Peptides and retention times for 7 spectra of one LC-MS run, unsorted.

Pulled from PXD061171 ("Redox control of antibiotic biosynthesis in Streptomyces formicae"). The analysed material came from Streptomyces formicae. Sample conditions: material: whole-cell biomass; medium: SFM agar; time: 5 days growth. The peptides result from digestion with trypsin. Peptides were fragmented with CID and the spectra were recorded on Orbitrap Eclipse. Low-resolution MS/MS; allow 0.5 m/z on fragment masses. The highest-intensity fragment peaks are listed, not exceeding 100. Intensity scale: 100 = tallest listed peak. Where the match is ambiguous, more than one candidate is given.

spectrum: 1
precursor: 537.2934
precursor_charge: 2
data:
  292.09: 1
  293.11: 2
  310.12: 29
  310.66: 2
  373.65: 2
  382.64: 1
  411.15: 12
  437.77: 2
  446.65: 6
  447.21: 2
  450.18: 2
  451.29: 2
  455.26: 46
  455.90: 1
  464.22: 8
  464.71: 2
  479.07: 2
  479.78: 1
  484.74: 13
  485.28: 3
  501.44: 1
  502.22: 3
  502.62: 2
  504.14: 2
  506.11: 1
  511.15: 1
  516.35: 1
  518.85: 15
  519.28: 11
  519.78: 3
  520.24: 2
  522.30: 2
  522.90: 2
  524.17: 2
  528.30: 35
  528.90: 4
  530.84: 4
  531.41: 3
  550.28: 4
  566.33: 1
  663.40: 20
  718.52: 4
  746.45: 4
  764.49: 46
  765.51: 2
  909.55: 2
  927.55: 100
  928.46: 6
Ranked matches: {"[TMTpro]-SGTLTYQ": "95%"}
Interpreted peaks: 310.12 [y(2)+]; 411.15 [y(3)+]; 550.28 [b(3)+]; 663.40 [b(4)+]; 764.49 [b(5)+]; 927.55 [b(6)+]; 746.45 [b(5)-H2O+]; 909.55 [b(6)-H2O+]; 528.30 [p-H2O++]; 765.51 [b(5)+ 13C]; 928.46 [b(6)+ 13C]
Eluted at 51.6 min

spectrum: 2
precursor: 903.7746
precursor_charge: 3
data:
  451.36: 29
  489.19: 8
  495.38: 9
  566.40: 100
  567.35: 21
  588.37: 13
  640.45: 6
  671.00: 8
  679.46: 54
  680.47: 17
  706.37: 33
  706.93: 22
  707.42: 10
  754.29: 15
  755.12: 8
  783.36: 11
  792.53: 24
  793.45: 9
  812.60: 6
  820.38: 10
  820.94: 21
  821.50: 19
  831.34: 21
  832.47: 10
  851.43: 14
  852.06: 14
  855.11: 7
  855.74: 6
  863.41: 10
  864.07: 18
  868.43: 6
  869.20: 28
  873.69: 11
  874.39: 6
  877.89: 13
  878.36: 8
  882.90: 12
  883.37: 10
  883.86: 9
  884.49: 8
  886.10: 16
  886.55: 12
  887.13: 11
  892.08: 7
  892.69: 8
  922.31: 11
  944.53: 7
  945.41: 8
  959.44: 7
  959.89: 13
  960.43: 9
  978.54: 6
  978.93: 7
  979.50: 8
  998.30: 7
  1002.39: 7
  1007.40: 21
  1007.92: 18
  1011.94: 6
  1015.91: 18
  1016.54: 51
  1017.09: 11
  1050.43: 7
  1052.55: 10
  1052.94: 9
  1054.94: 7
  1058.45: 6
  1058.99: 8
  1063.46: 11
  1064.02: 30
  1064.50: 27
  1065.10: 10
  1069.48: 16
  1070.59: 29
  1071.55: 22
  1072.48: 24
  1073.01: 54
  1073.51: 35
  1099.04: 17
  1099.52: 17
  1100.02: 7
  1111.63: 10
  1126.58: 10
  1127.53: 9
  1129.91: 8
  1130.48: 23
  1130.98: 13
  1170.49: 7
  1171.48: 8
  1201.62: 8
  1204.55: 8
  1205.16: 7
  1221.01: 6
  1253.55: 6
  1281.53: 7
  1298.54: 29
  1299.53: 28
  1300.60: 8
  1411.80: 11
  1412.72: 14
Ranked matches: {"GHNESDNPAFTQPLMYDLIDK[TMTpro]": "99%"}
Interpreted peaks: 451.36 [y(1)+]; 566.40 [y(2)+]; 679.46 [y(3)+]; 792.53 [y(4)+]; 1070.59 [y(6)+]; 1201.62 [y(7)+]; 1411.80 [y(9)+]; 706.37 [y(9)++]; 978.54 [y(14)++]; 754.29 [b(7)+]; 851.43 [b(8)+]; 922.31 [b(9)+]; 1069.48 [b(10)+]; 1170.49 [b(11)+]; 1298.54 [b(12)+]; 820.38 [b(15)++]; 959.89 [b(17)++]; 1015.91 [b(18)++]; 1072.48 [b(19)++]; 1130.48 [b(20)++]; 1281.53 [b(12)-NH3+]; 567.35 [y(2)+ 13C]; 680.47 [y(3)+ 13C]; 755.12 [b(7)+ 13C]; 793.45 [y(4)+ 13C]; 1071.55 [y(6)+ 13C]; 1299.53 [b(12)+ 13C]
Eluted at 89.3 min

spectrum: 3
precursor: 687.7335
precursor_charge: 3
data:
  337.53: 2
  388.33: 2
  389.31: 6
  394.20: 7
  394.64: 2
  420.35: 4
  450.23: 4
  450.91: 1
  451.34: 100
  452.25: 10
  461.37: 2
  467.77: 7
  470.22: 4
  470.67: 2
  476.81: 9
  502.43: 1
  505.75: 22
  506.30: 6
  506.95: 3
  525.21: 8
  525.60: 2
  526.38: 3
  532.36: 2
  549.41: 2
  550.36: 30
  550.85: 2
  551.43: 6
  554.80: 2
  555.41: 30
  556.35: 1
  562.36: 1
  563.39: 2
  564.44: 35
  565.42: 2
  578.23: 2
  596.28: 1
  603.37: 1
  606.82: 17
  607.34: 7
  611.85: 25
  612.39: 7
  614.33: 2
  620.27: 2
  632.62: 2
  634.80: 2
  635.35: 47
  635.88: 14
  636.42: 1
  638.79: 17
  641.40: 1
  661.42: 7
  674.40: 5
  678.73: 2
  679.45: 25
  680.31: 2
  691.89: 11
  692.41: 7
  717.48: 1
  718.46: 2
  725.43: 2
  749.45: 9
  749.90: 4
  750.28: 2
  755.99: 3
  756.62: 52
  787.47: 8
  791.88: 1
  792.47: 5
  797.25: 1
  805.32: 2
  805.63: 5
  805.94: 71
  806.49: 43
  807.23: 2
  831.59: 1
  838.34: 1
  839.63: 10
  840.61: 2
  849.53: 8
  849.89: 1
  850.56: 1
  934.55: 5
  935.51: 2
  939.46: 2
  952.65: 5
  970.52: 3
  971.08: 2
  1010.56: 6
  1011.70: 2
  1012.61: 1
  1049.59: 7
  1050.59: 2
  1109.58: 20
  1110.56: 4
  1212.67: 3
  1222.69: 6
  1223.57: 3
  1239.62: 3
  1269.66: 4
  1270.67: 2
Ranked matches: {"[TMTpro]-GVAAALFDYGIEVK[TMTpro]": "99%"}
Interpreted peaks: 451.34 [y(1)+]; 550.36 [y(2)+]; 679.45 [y(3)+]; 792.47 [y(4)+]; 849.53 [y(5)+]; 564.44 [y(7)++]; 461.37 [b(2)+]; 674.40 [b(5)+]; 787.47 [b(6)+]; 934.55 [b(7)+]; 467.77 [b(7)++]; 1049.59 [b(8)+]; 525.21 [b(8)++]; 1212.67 [b(9)+]; 606.82 [b(9)++]; 1269.66 [b(10)+]; 635.35 [b(10)++]; 691.89 [b(11)++]; 756.62 [b(12)++]; 805.94 [b(13)++]; 661.42 [y(3)-H2O+]; 1109.58 [y(7)-H2O+]; 555.41 [y(7)-H2O++]; 452.25 [y(1)+ 13C]; 680.31 [y(3)+ 13C]; 935.51 [b(7)+ 13C]; 1050.59 [b(8)+ 13C]; 1270.67 [b(10)+ 13C]
Eluted at 98.8 min

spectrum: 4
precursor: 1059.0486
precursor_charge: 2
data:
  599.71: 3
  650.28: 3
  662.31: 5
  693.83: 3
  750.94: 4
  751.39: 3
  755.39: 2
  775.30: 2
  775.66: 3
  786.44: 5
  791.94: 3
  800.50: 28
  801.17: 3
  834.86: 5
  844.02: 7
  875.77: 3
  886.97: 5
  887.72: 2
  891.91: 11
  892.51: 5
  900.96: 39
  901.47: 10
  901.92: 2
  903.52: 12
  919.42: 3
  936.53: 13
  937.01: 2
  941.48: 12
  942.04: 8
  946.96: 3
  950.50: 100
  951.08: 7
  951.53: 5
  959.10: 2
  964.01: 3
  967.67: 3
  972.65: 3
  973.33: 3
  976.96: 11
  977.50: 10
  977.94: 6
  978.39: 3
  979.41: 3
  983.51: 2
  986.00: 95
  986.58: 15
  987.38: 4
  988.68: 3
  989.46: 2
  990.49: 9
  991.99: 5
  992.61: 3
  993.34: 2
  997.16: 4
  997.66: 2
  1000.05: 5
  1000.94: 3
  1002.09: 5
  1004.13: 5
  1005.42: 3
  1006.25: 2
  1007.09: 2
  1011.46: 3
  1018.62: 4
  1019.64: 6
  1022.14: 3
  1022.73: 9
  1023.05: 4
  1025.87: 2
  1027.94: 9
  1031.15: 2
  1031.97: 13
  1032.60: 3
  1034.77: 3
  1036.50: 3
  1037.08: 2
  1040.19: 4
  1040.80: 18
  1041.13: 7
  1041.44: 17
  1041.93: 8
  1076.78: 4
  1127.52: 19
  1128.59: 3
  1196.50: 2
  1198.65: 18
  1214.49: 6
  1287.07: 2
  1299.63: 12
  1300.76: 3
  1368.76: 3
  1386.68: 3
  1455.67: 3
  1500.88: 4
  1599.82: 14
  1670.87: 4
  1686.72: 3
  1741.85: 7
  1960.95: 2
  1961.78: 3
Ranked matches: {"[TMTpro]-AATNLQSHATSNVSNVAQ": "99%"}
Interpreted peaks: 919.42 [y(9)+]; 1214.49 [y(12)+]; 1455.67 [y(14)+]; 1670.87 [y(16)+]; 1741.85 [y(17)+]; 662.31 [b(4)+]; 903.52 [b(6)+]; 1198.65 [b(9)+]; 1299.63 [b(10)+]; 1386.68 [b(11)+]; 1500.88 [b(12)+]; 1599.82 [b(13)+]; 900.96 [b(15)++]; 950.50 [b(16)++]; 986.00 [b(17)++]; 901.47 [y(9)-H2O+]; 1196.50 [y(12)-H2O+]; 1368.76 [b(11)-H2O+]; 891.91 [b(15)-H2O++]; 941.48 [b(16)-H2O++]; 976.96 [b(17)-H2O++]; 800.50 [b(13)++ or y(8)-H2O+]; 990.49 [y(10)+ or b(7)+]; 1127.52 [y(11)+ or b(8)+]; 1300.76 [b(10)+ 13C]
Eluted at 48.5 min

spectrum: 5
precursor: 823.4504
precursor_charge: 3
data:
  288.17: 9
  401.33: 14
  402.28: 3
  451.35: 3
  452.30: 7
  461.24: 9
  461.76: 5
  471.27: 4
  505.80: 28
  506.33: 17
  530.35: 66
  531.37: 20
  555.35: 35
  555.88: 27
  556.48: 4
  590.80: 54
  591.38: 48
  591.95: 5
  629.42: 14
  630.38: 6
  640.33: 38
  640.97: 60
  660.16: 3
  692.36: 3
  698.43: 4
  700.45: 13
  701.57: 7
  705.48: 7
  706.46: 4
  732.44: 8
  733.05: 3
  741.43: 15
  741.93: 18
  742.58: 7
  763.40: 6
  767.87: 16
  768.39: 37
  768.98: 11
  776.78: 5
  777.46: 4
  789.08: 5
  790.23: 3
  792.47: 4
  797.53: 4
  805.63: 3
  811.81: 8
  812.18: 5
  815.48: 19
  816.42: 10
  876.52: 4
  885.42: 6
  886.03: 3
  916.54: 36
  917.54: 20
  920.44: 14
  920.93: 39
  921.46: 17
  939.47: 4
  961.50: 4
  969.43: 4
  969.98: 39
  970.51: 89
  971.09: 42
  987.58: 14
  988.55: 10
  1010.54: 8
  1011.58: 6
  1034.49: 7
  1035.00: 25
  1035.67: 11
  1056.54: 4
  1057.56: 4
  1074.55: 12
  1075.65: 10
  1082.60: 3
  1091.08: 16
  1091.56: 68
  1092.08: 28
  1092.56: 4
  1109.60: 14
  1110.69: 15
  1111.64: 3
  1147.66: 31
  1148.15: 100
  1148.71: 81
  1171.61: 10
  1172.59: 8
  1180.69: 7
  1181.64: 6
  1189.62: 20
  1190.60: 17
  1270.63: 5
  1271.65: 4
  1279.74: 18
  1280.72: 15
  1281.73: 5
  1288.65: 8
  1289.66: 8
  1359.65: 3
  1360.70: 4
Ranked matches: {"[TMTpro]-FGPVSFAVAVDSATDAVELLR": "99%"}
Interpreted peaks: 288.17 [y(2)+]; 401.33 [y(3)+]; 530.35 [y(4)+]; 629.42 [y(5)+]; 700.45 [y(6)+]; 815.48 [y(7)+]; 916.54 [y(8)+]; 987.58 [y(9)+]; 1074.55 [y(10)+]; 1189.62 [y(11)+]; 1288.65 [y(12)+]; 1359.65 [y(13)+]; 452.30 [b(1)+]; 705.48 [b(4)+]; 792.47 [b(5)+]; 939.47 [b(6)+]; 1010.54 [b(7)+]; 1109.60 [b(8)+]; 1180.69 [b(9)+]; 1279.74 [b(10)+]; 640.33 [b(10)++]; 741.43 [b(12)++]; 920.93 [b(16)++]; 969.98 [b(17)++]; 1035.00 [b(18)++]; 1091.08 [b(19)++]; 1147.66 [b(20)++]; 797.53 [y(7)-H2O+]; 921.46 [b(6)-H2O+]; 402.28 [y(3)+ 13C]; 531.37 [y(4)+ 13C]; 630.38 [y(5)+ 13C]; 701.57 [y(6)+ 13C]; 706.46 [b(4)+ 13C]; 816.42 [y(7)+ 13C]; 917.54 [y(8)+ 13C]; 988.55 [y(9)+ 13C]; 1011.58 [b(7)+ 13C]; 1075.65 [y(10)+ 13C]; 1181.64 [b(9)+ 13C]; 1190.60 [y(11)+ 13C]; 1280.72 [b(10)+ 13C]; 1289.66 [y(12)+ 13C]
Eluted at 113.8 min

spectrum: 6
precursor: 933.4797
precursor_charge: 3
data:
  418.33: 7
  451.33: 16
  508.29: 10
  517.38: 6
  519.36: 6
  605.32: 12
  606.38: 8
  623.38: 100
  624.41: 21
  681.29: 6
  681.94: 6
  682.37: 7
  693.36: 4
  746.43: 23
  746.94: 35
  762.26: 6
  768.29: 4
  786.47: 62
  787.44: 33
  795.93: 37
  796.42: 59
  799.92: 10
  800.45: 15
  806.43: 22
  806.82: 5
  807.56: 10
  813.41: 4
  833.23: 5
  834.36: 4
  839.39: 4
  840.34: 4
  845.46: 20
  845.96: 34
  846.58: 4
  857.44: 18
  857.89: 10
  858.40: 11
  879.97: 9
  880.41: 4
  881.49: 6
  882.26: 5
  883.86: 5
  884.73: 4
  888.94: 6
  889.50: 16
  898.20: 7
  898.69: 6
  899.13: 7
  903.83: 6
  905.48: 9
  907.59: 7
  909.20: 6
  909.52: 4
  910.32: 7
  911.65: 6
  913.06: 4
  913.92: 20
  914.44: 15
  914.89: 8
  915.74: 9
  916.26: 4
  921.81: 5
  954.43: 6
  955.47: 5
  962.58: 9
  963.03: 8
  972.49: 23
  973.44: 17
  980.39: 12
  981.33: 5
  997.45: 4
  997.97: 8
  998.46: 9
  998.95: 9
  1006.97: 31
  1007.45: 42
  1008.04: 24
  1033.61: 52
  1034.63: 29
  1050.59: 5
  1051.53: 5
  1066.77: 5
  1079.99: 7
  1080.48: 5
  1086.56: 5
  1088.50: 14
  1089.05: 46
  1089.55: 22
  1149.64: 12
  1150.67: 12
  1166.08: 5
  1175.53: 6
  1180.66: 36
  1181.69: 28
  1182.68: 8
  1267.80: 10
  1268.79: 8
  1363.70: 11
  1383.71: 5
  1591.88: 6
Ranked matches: {"[TMTpro]-LTSSIQVFSDDTDLDAYDGK[TMTpro]": "99%"}
Interpreted peaks: 451.33 [y(1)+]; 508.29 [y(2)+]; 623.38 [y(3)+]; 786.47 [y(4)+]; 857.44 [y(5)+]; 972.49 [y(6)+]; 418.33 [b(1)+]; 519.36 [b(2)+]; 693.36 [b(4)+]; 806.43 [b(5)+]; 1033.61 [b(7)+]; 1180.66 [b(8)+]; 1267.80 [b(9)+]; 799.92 [b(12)++]; 857.89 [b(13)++]; 913.92 [b(14)++]; 1007.45 [b(16)++]; 605.32 [y(3)-H2O+]; 962.58 [b(15)-H2O++]; 997.97 [b(16)-H2O++]; 624.41 [y(3)+ 13C]; 787.44 [y(4)+ 13C]; 973.44 [y(6)+ 13C]; 1034.63 [b(7)+ 13C]; 1181.69 [b(8)+ 13C]; 1268.79 [b(9)+ 13C]
Eluted at 89.1 min

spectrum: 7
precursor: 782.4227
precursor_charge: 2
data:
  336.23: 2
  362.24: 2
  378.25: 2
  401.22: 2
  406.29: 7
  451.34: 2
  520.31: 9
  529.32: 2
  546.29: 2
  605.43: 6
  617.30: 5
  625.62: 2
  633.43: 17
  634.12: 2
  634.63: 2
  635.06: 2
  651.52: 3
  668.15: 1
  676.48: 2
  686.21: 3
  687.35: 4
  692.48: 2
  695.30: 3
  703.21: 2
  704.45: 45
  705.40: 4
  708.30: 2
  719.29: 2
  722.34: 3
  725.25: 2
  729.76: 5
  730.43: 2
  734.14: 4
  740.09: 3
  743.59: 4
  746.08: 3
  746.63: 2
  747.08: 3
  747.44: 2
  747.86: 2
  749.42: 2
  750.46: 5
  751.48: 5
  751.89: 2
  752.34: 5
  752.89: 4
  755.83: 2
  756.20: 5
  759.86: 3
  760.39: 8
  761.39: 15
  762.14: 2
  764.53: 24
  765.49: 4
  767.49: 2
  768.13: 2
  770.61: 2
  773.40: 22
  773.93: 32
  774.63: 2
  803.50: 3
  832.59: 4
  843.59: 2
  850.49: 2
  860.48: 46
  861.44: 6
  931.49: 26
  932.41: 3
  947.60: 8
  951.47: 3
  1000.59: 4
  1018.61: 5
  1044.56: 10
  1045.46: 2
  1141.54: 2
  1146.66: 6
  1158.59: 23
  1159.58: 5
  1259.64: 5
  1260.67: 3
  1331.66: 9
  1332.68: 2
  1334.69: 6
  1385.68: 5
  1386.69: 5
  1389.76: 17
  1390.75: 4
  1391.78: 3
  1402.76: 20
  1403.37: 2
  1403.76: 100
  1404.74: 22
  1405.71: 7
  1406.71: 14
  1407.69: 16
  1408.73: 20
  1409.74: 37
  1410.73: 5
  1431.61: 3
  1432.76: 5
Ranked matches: {"[TMTpro]-TNLAGVSAQNER": "99%"}
Interpreted peaks: 546.29 [y(4)+]; 617.30 [y(5)+]; 803.50 [y(7)+]; 860.48 [y(8)+]; 931.49 [y(9)+]; 1044.56 [y(10)+]; 1158.59 [y(11)+]; 406.29 [b(1)+]; 520.31 [b(2)+]; 633.43 [b(3)+]; 761.39 [b(5)+]; 947.60 [b(7)+]; 1018.61 [b(8)+]; 1146.66 [b(9)+]; 1260.67 [b(10)+]; 1389.76 [b(11)+]; 401.22 [y(3)-NH3+]; 743.59 [b(5)-H2O+]; 1000.59 [b(8)-H2O+]; 378.25 [a(1)+]; 605.43 [a(3)+]; 832.59 [a(6)+]; 704.45 [b(4)+ or y(6)+]; 773.40 [p-H2O++]; 861.44 [y(8)+ 13C]; 932.41 [y(9)+ 13C]; 1045.46 [y(10)+ 13C]; 1159.58 [y(11)+ 13C]; 1390.75 [b(11)+ 13C]
Eluted at 47.4 min